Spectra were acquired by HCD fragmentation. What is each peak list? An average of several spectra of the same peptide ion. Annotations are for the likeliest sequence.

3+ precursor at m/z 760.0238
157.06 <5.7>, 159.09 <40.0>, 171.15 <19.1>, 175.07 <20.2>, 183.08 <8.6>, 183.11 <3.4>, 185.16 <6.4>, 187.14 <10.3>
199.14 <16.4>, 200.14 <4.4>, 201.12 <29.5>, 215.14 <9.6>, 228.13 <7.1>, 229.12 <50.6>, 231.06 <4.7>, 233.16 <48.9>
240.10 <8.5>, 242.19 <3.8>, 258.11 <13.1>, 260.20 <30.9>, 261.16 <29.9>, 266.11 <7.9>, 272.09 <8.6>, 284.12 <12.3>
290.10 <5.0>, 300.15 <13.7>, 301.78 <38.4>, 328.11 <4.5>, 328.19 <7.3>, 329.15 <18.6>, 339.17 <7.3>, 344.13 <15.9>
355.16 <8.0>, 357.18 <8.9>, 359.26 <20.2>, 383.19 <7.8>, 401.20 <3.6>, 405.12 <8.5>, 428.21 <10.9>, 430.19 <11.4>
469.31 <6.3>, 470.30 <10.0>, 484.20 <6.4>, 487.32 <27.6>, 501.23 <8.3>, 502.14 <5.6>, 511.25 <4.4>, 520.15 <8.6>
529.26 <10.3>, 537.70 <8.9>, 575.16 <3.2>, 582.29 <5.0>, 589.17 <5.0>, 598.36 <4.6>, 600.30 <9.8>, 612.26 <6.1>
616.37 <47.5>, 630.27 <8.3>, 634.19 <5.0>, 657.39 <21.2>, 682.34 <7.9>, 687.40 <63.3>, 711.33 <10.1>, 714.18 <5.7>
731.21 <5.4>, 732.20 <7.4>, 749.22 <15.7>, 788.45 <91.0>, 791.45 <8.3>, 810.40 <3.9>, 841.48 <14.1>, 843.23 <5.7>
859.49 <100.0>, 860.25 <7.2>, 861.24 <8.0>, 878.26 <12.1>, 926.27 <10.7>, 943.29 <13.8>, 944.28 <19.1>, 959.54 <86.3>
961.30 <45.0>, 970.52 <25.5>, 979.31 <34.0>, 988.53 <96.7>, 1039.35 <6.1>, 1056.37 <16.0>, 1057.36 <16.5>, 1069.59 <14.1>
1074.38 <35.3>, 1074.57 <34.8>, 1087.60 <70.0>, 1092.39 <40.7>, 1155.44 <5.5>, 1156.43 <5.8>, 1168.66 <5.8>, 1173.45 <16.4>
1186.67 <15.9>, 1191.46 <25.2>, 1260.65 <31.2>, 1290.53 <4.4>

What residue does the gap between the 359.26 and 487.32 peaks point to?
The gap is 128.06, which matches glutamine (Q), residue mass 128.06.

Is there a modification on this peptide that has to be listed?
No.

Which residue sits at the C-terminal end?
K = lysine.

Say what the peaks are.
- b2-H2O, 157.06
- VV-CO internal, 171.15
- b2, 175.07
- TL-CO internal, 187.14
- VV internal, 199.14
- QV-CO internal, 200.14
- VE-CO internal, 201.12
- TL internal, 215.14
- QV internal, 228.13
- VE internal, 229.12
- DD internal, 231.06
- EQ-H2O internal, 240.10
- y2-H2O, 242.19
- EQ internal, 258.11
- y2, 260.20
- b3-H2O, 272.09
- b3, 290.10
- VEA internal, 300.15
- VVE internal, 328.19
- AEQ internal, 329.15
- EQV-H2O internal, 339.17
- EQV internal, 357.18
- y3, 359.26
- VEAT internal, 401.20
- b4, 405.12
- AEQV internal, 428.21
- TAEQ internal, 430.19
- y4-H2O, 469.31
- y4-NH3, 470.30
- y4, 487.32
- b5-H2O, 502.14
- b5, 520.15
- y5-H2O, 598.36
- y5, 616.37
- b6, 634.19
- y6, 687.40
- b7-H2O, 731.21
- b7-NH3, 732.20
- b7, 749.22
- y7, 788.45
- y8-H2O, 841.48
- y8, 859.49
- b8-H2O, 860.25
- b8-NH3, 861.24
- b8, 878.26
- b9-H2O, 961.30
- y9-H2O, 970.52
- b9, 979.31
- y9, 988.53
- y10-H2O, 1069.59
- b10-H2O, 1074.38
- y10, 1087.60
- b10, 1092.39
- y11-H2O, 1168.66
- b11-H2O, 1173.45
- y11, 1186.67
- b11, 1191.46
- b12, 1290.53

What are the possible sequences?
SSDDDNDETLVVEATAEQVLK
Estimated confidence: 99%
Other possibilities: n/a

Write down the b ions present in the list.
b2, b3, b4, b5, b6, b7, b8, b9, b10, b11 and b12.